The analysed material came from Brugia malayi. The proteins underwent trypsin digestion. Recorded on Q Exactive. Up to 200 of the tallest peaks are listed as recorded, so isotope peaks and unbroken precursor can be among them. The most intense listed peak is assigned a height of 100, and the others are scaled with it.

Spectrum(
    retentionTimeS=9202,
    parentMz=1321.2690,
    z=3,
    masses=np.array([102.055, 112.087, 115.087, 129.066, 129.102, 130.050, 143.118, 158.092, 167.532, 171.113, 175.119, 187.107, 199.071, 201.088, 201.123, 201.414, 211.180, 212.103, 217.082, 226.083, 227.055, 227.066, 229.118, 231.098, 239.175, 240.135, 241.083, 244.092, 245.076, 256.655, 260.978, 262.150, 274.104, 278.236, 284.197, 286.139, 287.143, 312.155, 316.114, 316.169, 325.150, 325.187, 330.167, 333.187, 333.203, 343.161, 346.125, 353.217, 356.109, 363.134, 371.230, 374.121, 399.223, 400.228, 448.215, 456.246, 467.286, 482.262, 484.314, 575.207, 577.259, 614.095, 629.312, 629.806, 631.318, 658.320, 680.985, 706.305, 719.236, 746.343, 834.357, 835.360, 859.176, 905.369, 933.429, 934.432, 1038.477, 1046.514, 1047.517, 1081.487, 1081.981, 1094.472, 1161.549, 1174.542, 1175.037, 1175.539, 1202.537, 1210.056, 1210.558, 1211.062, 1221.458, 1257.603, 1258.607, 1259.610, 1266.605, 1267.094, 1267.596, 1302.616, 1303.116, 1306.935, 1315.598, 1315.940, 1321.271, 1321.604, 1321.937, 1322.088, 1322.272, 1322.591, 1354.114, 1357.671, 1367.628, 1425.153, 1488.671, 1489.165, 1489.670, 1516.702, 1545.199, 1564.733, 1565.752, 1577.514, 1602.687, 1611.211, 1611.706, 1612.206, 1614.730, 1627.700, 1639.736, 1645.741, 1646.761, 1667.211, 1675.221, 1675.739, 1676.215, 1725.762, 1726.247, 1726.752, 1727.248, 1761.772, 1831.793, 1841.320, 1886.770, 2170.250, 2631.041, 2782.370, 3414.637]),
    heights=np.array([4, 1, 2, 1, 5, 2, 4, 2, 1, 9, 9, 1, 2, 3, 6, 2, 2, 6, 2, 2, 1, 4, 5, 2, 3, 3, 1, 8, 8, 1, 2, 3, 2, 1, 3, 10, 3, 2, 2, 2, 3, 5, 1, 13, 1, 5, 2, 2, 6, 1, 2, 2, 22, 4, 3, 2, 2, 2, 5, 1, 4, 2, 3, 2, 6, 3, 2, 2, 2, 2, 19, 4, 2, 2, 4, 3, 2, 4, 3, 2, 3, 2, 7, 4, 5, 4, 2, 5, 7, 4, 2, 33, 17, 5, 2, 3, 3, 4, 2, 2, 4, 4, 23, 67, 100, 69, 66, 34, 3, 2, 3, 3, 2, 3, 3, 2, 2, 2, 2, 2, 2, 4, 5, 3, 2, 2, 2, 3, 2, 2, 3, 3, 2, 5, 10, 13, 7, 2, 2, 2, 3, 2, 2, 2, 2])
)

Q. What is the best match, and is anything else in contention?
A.
  LGLDITEDEEDEAIASVSGEKDEC(cam)VPNLVGAEEDASR | 0.99

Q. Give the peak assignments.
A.
ion	m/z
precursor³⁺ M+2	1321.937
precursor³⁺ M+1	1321.604
precursor³⁺ M+3	1322.272
y12	1257.603
precursor³⁺	1321.271
b4	399.223
y8	834.357
y12 M+1	1258.607
y3	333.187
internal GLD	286.139
b2	171.113
y1	175.119
internal ED	245.076
y23²⁺ M+1	1210.558
internal LD-CO	201.123
internal PN	212.103
internal EDE-H2O	356.109
internal PNL	325.187
y32²⁺	1725.762
y23²⁺	1210.056
y22²⁺ M+1	1175.037
internal LD	229.118
y12 M+2	1259.610
y9	933.429
y23²⁺ M+2	1211.062
y22²⁺ M+2	1175.539
y10	1046.514
precursor-NH3³⁺ M+1	1315.940
precursor-NH3³⁺	1315.598
y22²⁺	1174.542
y5	577.259
y8 M+1	835.360
Imm-E	102.055
b4 M+1	400.228
internal ED-H2O	227.066
a2	143.118
y4	448.215
y15	1645.741
y28²⁺ M+1	1489.165
y9 M+1	934.432
y10 M+1	1047.517
y20²⁺ M+1	1081.981
internal EA	201.088
y31²⁺	1675.221
b3	284.197
y12²⁺	629.312
y2	262.150
y28²⁺ M+2	1489.670
internal GLD M+1	287.143
b15	1614.730
internal ED-CO	217.082
internal TED	346.125
a4	371.230
internal TE	231.098
y20²⁺	1081.487
y28²⁺	1488.671
y14	1516.702
internal DIT-H2O	312.155
internal EDE	374.121
y6	706.305
y24²⁺	1266.605
y1-NH3	158.092
b29²⁺	1564.733
internal DEA	316.114
internal SGE	274.104
internal GA	129.066
internal DIT	330.167
Imm-R-NH3	112.087
internal SV	187.107

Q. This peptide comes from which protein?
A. Heat shock protein 90 (bma-hsp-90, A0A0H5S7Y7), residues 676 to 712.

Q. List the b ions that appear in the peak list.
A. b2, b3, b4, b15 and b29.

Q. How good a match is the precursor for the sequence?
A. The calculated m/z comes out at 1321.2708, for an error of -1.4 ppm.

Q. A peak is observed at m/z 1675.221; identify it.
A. m/z 1675.221 = y31²⁺; the last 31 residues (EDEEDEAIASVSGEKDECVPNLVGAEEDASR), charge 2+.